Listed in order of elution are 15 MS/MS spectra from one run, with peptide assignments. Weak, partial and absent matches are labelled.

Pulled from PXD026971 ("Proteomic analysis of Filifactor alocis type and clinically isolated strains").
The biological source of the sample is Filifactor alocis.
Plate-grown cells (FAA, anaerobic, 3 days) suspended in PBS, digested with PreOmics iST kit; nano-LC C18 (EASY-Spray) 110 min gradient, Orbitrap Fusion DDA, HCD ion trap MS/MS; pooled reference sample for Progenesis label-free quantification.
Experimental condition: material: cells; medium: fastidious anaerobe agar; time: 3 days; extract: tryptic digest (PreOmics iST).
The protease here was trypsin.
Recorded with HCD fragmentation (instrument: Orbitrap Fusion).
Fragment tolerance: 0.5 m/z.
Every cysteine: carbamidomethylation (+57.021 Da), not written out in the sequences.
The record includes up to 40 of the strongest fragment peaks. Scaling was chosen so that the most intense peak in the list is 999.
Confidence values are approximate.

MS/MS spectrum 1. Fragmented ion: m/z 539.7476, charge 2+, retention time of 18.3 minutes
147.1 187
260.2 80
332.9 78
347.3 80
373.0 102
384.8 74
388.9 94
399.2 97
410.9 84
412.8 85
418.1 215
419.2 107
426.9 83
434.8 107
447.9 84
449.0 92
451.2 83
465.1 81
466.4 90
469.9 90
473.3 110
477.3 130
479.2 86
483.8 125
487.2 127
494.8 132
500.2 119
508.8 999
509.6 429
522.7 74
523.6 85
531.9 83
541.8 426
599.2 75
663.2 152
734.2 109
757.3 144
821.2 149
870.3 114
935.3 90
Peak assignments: nothing assigned
Call: not identified

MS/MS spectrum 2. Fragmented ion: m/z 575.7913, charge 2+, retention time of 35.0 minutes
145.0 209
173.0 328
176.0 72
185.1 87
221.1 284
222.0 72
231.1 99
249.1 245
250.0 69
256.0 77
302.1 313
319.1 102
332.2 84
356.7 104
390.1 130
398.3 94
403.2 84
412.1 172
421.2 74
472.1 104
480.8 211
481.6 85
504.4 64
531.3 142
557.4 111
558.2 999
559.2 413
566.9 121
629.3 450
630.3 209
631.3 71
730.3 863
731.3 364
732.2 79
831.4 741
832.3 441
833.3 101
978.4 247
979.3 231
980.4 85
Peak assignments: nothing assigned
Call: no peptide assigned

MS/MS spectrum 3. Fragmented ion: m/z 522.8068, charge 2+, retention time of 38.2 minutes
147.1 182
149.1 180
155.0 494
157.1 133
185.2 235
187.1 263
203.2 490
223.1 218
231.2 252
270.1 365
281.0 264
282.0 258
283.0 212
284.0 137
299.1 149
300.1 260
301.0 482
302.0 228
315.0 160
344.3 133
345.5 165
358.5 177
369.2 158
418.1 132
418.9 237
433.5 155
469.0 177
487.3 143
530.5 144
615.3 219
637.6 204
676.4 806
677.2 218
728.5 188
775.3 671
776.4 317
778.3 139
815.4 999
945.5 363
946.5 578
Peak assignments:
ion	m/z
y1	147.1
y6	676.4
y7	775.3
y9	945.5
b2	157.1
b3	270.1
b4	369.2
y6 isotope	677.2
y7 isotope	776.4
Call: VGIVSQVSQK
Confidence in the match: 0.80

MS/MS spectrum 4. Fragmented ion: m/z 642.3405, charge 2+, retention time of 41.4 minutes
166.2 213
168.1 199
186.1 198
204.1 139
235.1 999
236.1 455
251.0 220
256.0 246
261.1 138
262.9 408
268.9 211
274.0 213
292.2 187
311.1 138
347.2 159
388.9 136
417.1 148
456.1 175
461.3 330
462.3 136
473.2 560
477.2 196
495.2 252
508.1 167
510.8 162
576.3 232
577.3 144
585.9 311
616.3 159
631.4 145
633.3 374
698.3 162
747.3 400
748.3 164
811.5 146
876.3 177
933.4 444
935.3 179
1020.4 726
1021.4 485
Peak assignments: nothing assigned
Call: no reliable match

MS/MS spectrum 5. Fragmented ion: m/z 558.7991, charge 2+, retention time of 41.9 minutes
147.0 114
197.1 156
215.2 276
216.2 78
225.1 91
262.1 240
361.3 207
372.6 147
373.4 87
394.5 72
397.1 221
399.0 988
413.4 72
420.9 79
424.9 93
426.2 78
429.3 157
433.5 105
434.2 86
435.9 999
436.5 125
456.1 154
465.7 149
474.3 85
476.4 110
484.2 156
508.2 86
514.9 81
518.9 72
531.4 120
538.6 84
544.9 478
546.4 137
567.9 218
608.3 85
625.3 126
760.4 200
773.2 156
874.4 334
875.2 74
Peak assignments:
ion	m/z
y1	147.0
y2	262.1
y3	361.3
y4	474.3
y7	760.4
y8	874.4
b2-H2O	225.1
b4-H2O	426.2
b6-H2O	625.3
a2	215.2
Call: ELNSQALVDK
Confidence in the match: 0.99

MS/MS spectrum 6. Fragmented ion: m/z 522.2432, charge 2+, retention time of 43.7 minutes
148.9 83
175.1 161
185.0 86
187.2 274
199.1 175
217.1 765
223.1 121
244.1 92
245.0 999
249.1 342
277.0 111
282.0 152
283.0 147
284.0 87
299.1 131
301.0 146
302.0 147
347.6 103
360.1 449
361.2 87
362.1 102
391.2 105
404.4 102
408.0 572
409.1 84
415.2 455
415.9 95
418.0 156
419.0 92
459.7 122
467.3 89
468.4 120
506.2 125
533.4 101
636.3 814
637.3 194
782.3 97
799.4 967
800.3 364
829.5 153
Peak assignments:
ion	m/z
y1	175.1
y3	360.1
y5	636.3
y6	799.4
b2	245.0
b3	408.0
y4-NH3	506.2
y6-NH3	782.3
a2	217.1
y3 isotope	361.2
b3 isotope	409.1
y5 isotope	637.3
y6 isotope	800.3
Call: DEYIYGQR
Confidence in the match: 0.60

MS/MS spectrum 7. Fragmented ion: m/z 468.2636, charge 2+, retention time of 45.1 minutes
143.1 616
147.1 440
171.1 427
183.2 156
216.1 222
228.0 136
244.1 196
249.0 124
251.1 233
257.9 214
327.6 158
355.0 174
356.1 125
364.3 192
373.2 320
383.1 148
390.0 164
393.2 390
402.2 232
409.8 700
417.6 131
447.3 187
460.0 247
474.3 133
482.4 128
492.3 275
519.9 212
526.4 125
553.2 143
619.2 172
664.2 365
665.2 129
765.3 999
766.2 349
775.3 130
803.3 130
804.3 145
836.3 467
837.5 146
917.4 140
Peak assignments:
ion	m/z
y1	147.1
y3	393.2
y4	492.3
y6	664.2
y7	765.3
y7++	383.1
y8	836.3
b2	171.1
a2	143.1
a3	244.1
y6 isotope	665.2
y7 isotope	766.2
y8 isotope	837.5
Call: VATGDVFVK
Confidence in the match: 0.95

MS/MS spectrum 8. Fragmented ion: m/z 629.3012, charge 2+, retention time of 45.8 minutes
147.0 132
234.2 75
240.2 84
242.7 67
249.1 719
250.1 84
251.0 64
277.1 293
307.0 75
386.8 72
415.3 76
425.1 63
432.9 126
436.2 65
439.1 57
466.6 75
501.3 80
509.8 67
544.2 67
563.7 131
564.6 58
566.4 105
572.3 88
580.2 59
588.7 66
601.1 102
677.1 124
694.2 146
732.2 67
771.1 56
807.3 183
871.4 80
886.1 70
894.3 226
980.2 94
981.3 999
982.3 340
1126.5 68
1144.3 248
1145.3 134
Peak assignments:
ion	m/z
y1	147.0
y2	307.0
y5	694.2
y6	807.3
y7	894.3
y8	981.3
y9	1144.3
b2	277.1
y9-H2O	1126.5
y9-H2O++	563.7
a2	249.1
y8 isotope	982.3
y9 isotope	1145.3
Call: IYSSIQQMCK
Confidence in the match: 0.99

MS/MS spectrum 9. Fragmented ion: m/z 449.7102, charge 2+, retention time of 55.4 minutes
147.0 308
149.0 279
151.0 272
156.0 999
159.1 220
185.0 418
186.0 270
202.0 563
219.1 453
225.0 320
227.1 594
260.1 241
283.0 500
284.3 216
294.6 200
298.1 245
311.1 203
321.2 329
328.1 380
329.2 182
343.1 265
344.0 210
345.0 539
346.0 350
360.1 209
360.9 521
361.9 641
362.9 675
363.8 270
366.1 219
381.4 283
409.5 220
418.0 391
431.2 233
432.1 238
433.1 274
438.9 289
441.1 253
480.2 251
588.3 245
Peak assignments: nothing assigned
Call: unassigned

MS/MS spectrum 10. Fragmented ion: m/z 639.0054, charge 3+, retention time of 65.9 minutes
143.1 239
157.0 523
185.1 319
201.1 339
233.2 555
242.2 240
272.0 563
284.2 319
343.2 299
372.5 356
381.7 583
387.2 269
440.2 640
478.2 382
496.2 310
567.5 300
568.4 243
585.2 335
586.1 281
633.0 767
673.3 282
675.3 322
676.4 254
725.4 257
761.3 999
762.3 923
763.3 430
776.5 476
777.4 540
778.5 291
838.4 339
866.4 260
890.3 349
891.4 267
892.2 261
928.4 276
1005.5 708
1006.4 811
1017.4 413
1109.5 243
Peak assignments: nothing assigned
Call: unidentified

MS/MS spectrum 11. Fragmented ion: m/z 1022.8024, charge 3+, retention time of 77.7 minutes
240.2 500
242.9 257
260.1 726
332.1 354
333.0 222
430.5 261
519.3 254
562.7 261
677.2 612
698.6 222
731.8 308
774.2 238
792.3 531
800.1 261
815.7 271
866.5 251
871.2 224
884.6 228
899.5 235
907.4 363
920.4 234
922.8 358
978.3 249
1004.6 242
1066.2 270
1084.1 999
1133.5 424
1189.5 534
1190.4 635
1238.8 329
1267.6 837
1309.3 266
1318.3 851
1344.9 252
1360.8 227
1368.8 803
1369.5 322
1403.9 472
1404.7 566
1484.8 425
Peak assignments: nothing assigned
Call: unknown

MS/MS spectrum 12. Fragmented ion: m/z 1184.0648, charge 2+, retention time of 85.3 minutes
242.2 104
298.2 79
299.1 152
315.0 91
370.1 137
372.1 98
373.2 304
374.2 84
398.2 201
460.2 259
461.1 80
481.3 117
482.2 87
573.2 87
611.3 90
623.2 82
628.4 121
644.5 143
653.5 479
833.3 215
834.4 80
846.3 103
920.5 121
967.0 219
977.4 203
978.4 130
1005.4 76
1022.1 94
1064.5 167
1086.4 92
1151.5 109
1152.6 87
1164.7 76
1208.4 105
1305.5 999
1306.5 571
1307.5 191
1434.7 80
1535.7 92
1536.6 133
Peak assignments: nothing assigned
Call: unidentified

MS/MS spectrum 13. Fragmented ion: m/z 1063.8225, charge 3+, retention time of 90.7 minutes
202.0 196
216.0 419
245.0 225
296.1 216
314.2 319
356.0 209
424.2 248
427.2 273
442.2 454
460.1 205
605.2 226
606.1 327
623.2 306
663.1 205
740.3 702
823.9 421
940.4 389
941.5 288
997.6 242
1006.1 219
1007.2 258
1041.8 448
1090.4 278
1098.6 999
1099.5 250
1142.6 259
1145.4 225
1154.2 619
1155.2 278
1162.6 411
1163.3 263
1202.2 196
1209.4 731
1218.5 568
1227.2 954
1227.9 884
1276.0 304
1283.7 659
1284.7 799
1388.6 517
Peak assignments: nothing assigned
Call: not identified

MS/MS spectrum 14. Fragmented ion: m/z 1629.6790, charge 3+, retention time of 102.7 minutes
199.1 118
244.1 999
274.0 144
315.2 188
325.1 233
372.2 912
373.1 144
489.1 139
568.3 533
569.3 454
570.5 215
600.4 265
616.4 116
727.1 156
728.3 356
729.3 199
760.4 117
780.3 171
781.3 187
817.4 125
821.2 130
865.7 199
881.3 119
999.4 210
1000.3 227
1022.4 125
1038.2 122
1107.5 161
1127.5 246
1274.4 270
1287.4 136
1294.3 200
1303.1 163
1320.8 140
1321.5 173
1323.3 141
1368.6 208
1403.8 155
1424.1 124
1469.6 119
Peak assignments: nothing assigned
Call: no peptide assigned

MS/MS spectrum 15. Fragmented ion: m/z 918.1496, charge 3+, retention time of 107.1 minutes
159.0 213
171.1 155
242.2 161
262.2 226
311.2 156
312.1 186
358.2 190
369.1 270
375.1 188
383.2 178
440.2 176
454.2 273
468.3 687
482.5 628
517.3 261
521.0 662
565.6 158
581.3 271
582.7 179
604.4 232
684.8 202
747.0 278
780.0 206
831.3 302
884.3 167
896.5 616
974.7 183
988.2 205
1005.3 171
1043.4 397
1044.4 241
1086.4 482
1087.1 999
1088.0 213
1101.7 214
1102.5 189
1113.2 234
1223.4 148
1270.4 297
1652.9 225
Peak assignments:
ion	m/z
y2	262.2
y5	604.4
y7	896.5
y8	1043.4
y10	1270.4
y18++	1086.4
b3	312.1
b4	369.1
b5	482.5
b6	581.3
b10	1101.7
a2	171.1
y8 isotope	1044.4
b10 isotope	1102.5
Call: VVIGLVPPYYPNVANLFYENLDDK
Confidence in the match: 0.90